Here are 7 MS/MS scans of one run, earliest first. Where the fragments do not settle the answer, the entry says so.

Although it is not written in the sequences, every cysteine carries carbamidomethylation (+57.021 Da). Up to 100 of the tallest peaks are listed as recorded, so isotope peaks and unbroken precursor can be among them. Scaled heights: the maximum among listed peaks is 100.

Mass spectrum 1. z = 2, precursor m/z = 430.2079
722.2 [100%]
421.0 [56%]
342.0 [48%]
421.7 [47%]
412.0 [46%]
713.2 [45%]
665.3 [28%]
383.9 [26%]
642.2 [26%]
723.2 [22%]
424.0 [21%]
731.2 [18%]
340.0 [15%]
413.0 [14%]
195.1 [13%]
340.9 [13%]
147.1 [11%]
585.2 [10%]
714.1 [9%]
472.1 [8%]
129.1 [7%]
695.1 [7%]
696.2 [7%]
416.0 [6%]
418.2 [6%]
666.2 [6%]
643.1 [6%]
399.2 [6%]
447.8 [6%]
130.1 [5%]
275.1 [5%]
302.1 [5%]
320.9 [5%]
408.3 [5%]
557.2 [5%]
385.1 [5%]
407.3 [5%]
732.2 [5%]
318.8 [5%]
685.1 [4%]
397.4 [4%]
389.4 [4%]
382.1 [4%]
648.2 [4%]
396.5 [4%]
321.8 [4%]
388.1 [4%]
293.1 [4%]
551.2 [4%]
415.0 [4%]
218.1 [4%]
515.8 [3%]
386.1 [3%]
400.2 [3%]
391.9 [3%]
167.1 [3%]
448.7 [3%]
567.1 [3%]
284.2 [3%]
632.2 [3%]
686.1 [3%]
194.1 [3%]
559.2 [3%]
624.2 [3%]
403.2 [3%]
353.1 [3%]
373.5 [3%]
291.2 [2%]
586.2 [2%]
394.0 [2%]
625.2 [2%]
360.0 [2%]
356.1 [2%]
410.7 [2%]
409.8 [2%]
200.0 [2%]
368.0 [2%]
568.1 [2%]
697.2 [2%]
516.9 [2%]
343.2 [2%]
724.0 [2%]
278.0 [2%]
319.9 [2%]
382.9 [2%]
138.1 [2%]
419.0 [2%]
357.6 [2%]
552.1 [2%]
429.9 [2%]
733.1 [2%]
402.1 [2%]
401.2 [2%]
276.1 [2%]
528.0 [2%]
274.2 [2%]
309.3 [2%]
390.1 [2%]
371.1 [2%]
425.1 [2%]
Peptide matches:
1) HGNM[Dioxidation]LGAK - 90%
Share of listed intensity explained: 44%
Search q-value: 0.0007
Neutral mass: 858.401 Da
Order not shown by the fragments: none
Ions assigned:
y(7)	722.2
precursor-H2O++	421.0
b(7)	713.2
y(6)	665.3
b(6)	642.2
y(7) isotope	723.2
b(2) or y(4)++	195.1
y(1)	147.1
b(5)	585.2
b(7) isotope	714.1
b(4)	472.1
y(6) isotope	666.2
b(6) isotope	643.1
y(3)	275.1
y(4)	388.1
y(5)	551.2
y(2)	218.1
a(2)	167.1
b(5)-H2O	567.1
b(6)-H2O	624.2
b(5) isotope	586.2
y(5) isotope	552.1

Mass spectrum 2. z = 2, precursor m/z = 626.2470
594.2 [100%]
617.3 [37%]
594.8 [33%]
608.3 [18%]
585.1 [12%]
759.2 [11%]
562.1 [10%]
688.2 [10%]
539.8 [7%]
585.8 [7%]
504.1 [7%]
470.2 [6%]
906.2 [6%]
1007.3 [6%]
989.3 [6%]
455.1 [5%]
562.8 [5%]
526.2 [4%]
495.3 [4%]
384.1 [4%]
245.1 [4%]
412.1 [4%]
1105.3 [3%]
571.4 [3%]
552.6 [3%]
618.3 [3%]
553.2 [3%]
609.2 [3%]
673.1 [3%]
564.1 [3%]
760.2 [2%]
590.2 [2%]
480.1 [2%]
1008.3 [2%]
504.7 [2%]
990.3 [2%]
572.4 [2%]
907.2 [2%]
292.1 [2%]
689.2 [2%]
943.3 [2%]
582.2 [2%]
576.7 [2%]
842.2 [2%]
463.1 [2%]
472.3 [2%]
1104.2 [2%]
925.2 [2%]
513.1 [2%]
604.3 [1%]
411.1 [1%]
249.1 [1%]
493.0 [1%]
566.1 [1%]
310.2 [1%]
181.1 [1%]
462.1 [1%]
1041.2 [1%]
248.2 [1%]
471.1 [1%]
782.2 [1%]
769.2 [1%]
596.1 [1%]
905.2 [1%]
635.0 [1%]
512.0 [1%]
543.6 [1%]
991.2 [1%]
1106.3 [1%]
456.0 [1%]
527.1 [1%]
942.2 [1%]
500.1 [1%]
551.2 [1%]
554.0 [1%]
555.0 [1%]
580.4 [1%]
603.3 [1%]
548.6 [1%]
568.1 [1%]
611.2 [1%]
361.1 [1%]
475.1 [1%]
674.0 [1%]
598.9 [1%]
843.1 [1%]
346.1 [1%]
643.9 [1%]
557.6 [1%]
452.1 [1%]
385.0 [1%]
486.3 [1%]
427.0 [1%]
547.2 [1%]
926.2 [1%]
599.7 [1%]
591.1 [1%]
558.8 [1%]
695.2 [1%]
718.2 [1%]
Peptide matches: no reliable match
Neutral mass: 1250.479 Da

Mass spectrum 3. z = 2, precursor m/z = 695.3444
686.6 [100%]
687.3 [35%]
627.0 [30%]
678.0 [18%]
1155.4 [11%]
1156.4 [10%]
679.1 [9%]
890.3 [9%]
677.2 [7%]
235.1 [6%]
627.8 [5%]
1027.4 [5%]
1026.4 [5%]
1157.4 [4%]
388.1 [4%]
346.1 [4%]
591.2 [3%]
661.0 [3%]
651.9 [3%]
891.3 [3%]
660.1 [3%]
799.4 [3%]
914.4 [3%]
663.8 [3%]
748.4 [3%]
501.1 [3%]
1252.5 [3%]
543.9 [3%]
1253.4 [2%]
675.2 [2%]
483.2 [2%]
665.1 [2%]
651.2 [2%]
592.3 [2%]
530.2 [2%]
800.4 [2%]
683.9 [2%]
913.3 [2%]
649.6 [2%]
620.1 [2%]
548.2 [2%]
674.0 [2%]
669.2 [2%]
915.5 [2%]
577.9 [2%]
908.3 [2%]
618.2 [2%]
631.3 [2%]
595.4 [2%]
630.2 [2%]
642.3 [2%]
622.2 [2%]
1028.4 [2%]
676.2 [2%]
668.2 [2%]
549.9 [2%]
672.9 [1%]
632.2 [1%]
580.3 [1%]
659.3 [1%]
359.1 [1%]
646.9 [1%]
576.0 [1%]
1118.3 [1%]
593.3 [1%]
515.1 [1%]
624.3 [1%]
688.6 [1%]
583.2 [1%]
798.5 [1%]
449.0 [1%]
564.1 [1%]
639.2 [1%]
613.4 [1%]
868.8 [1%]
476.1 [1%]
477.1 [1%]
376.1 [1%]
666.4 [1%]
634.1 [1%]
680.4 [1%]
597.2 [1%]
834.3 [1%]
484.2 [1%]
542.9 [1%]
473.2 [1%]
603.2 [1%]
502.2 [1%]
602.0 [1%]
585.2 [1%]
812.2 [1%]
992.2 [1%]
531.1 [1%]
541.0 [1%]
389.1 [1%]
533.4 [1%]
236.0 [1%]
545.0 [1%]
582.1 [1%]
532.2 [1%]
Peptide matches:
1) HPELTDM[Dioxidation]VIFR - 85%
Share of listed intensity explained: 52%
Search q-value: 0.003
Neutral mass: 1388.674 Da
Order not shown by the fragments: L4-R11
Ions assigned:
precursor-H2O++	686.6
precursor-NH3++	687.3
y(10)++	627.0
y(9)	1155.4
y(9) isotope	1156.4
b(2)	235.1
y(8)	1026.4
b(3)-H2O	346.1
y(10)	1252.5
y(10) isotope	1253.4
b(6)-H2O	675.2

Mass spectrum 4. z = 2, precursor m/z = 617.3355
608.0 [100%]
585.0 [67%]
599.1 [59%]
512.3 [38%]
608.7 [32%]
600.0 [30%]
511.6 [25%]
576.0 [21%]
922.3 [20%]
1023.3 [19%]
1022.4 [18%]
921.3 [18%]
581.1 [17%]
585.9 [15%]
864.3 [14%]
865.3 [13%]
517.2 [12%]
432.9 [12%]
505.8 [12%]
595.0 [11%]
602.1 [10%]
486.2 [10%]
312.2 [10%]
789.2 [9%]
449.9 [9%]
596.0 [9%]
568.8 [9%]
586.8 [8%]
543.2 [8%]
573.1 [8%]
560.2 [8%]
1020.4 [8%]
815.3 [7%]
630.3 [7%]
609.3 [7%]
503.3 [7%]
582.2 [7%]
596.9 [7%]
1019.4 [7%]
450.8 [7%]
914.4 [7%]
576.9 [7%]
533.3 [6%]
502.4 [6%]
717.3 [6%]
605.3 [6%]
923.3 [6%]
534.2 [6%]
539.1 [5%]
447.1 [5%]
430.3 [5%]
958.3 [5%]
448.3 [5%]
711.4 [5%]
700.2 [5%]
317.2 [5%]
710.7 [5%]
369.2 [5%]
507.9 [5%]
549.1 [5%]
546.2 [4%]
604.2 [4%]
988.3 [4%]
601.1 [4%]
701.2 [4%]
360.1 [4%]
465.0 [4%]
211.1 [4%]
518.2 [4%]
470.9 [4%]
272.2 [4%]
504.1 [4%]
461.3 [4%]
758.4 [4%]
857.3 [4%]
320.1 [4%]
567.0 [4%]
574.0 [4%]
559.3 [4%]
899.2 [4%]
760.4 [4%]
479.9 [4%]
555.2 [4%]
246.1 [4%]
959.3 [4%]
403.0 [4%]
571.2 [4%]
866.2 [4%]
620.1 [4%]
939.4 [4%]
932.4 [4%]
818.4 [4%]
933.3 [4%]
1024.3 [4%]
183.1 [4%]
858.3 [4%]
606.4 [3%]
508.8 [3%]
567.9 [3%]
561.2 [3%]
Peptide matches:
1) GVM[Dioxidation]VNALSLAAR - 90%
Share of listed intensity explained: 15%
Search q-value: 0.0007
Neutral mass: 1232.656 Da
Order not shown by the fragments: G1-M3, V4-N5, A11-R12
Ions assigned:
precursor-H2O++	608.0
y(5)	517.2
b(5)	533.3
b(7)	717.3
y(4)	430.3
y(3)	317.2
b(6)	604.2
y(5) isotope	518.2
b(3)	320.1
y(2)	246.1

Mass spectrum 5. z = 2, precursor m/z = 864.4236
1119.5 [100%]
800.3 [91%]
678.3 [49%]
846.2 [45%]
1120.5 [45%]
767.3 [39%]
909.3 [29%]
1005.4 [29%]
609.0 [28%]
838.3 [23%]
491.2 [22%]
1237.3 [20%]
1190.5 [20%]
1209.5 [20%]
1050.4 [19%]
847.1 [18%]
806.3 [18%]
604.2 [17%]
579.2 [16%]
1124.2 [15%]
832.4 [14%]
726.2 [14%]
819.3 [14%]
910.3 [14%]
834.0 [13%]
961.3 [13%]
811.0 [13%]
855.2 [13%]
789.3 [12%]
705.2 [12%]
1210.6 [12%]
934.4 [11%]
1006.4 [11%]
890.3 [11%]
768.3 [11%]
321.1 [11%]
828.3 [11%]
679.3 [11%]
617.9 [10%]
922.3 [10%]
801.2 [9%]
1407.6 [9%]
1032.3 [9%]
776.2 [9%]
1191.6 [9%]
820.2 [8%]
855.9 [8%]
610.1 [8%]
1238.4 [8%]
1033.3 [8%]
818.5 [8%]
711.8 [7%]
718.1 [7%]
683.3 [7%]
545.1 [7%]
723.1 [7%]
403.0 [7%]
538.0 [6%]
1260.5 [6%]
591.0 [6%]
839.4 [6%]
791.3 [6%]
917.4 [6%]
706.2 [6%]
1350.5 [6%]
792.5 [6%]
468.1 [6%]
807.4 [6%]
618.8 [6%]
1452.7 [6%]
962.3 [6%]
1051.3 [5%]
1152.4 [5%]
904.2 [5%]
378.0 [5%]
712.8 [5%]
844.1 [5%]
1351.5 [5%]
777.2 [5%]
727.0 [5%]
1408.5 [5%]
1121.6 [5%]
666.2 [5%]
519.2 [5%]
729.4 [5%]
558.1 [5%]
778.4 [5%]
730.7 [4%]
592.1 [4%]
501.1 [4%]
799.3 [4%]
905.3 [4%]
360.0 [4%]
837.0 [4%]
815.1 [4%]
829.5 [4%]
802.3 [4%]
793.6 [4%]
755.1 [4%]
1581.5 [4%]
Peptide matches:
1) LM[Dioxidation]GGGAGFAQQPLFSSK - 85%
Share of listed intensity explained: 30%
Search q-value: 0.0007
Neutral mass: 1726.833 Da
Order not shown by the fragments: L1-M2, G3-A6, P12-L13, S15-K17
Ions assigned:
y(6)	678.3
y(9)	1005.4
a(6)	491.2
y(11)	1209.5
b(11)	1050.4
y(7)	806.3
y(15)++	726.2
precursor-H2O++	855.2
y(7)-NH3	789.3
b(8)-H2O	705.2
y(11) isotope	1210.6
y(8)	934.4
y(9) isotope	1006.4
y(3)	321.1
y(6) isotope	679.3
b(10)	922.3
b(14)	1407.6
b(11)-H2O	1032.3
b(9)-H2O	776.2
b(8)	723.1
b(13)	1260.5
y(8)-NH3	917.4
b(8)-H2O isotope	706.2
y(4)	468.1
y(7) isotope	807.4
b(11) isotope	1051.3
y(10)	1152.4
b(10)-H2O	904.2
b(9)-H2O isotope	777.2
b(14) isotope	1408.5
b(6)	519.2
b(7)-H2O	558.1
b(6)-H2O	501.1

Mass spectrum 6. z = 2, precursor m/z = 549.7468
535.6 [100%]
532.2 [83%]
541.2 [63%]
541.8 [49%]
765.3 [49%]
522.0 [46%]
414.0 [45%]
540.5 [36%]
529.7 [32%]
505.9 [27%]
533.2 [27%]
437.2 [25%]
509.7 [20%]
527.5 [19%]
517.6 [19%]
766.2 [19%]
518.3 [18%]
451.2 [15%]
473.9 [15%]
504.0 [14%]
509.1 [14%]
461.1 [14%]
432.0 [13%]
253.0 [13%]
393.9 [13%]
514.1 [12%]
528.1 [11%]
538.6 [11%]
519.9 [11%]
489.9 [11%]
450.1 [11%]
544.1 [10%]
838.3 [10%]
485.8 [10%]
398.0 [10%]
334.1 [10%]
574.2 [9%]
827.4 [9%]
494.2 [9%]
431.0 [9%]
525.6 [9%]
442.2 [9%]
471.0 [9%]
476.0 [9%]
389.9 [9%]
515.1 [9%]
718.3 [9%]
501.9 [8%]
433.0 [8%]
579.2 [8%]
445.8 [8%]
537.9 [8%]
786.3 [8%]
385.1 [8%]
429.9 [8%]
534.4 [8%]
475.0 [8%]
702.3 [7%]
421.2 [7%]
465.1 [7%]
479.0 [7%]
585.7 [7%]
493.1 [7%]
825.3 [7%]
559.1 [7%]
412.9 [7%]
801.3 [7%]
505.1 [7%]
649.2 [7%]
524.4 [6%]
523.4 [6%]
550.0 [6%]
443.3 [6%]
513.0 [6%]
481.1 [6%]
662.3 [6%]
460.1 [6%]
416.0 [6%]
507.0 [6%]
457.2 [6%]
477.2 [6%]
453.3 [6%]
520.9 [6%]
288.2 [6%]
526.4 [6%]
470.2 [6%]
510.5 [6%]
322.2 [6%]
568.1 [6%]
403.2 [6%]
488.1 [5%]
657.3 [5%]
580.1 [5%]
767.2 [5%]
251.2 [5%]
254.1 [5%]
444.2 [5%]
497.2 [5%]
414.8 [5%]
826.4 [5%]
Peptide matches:
1) WM[Oxidation]WQM[Dioxidation]LR - 30%
2) W[Oxidation]MWQM[Dioxidation]LR - 5%
Localization is not certain.
Neutral mass: 1097.479 Da
Ions assigned (top candidate):
precursor-H2O++	541.2
y(5)	765.3
y(5) isotope	766.2
y(3)	451.2
b(2)	334.1
y(4)	579.2
y(2)	288.2

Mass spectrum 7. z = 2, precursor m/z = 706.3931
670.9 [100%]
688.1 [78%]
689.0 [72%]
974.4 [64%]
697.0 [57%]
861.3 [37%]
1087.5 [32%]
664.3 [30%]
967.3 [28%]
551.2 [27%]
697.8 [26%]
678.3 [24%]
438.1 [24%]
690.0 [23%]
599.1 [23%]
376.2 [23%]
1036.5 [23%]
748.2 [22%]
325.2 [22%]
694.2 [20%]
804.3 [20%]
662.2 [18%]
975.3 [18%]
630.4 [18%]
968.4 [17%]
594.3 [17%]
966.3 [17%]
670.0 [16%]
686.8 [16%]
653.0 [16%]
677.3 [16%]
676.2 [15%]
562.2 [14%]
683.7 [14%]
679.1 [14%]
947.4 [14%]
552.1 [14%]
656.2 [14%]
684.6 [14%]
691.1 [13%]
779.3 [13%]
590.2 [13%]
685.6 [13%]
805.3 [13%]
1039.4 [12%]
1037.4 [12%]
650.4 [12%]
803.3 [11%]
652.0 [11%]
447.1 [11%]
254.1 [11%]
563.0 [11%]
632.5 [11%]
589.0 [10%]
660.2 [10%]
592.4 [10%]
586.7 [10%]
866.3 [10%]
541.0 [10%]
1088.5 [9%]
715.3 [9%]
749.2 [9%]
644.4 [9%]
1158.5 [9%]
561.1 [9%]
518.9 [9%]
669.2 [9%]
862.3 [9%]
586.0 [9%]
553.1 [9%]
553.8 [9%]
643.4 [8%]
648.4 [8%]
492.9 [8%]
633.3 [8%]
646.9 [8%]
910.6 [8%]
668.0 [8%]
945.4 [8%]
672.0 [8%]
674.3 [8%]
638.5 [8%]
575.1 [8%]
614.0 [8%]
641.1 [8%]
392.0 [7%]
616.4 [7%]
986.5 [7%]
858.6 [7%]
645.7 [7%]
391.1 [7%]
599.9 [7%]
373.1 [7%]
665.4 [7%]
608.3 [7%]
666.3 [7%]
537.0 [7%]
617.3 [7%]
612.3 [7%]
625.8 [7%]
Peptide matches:
1) [Delta:H(2)C(2)]-NLALLLDSVANDK - 90%
Share of listed intensity explained: 30%
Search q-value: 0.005
Neutral mass: 1410.772 Da
Order not shown by the fragments: N1-L2, N11-K13
Ions assigned:
y(9)	974.4
precursor-H2O++	697.0
y(8)	861.3
y(10)	1087.5
b(6)	664.3
b(5)	551.2
b(4)	438.1
y(3)	376.2
b(10)	1036.5
y(7)	748.2
b(3)	325.2
y(9) isotope	975.3
b(7)	779.3
b(10) isotope	1037.4
y(4)	447.1
b(2)	254.1
b(8)	866.3
y(10) isotope	1088.5
y(7) isotope	749.2
y(11)	1158.5
y(8) isotope	862.3
b(6) isotope	665.4

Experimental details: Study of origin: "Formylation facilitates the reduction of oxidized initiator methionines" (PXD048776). Sample origin: Escherichia coli. Experimental condition: method: C18 nanoLC, Orbitrap Fusion Lumos, positive mode, DDA CID. Proteolytic enzyme: trypsin. Fragmentation | CID. Fragments were measured at unit resolution, so match them within 0.5 m/z.